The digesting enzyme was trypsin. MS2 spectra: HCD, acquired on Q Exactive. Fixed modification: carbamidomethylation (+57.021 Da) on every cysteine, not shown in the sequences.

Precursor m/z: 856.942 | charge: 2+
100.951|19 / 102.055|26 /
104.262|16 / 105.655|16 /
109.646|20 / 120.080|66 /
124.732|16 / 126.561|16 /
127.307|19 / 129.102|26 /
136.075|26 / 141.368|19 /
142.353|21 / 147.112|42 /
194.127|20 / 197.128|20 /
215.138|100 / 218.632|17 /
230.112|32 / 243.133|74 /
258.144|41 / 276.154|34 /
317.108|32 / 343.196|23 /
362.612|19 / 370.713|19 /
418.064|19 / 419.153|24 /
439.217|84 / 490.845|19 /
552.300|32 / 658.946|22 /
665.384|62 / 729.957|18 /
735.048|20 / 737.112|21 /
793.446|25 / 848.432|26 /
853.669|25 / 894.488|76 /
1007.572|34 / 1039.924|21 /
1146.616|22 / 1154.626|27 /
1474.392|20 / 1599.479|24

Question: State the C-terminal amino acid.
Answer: Lysine [K].

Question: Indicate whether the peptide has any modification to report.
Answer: No, nothing to report.

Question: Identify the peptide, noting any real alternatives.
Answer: LESNDFLTQLLYEK
ID confidence: 0.99
Runners-up: -

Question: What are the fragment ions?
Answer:
  102.055 immonium E
  120.080 immonium F
  129.102 y1-H2O+
  136.075 immonium Y
  147.112 y1+
  215.138 a2+
  230.112 internal-TQ
  243.133 b2+
  258.144 y2-H2O+
  276.154 y2+
  317.108 internal-SND
  343.196 internal-LTQ
  439.217 y3+
  552.300 y4+
  665.384 y5+
  793.446 y6+
  894.488 y7+
  1007.572 y8+

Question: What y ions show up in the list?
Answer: y1, y2, y3, y4, y5, y6, y7 and y8.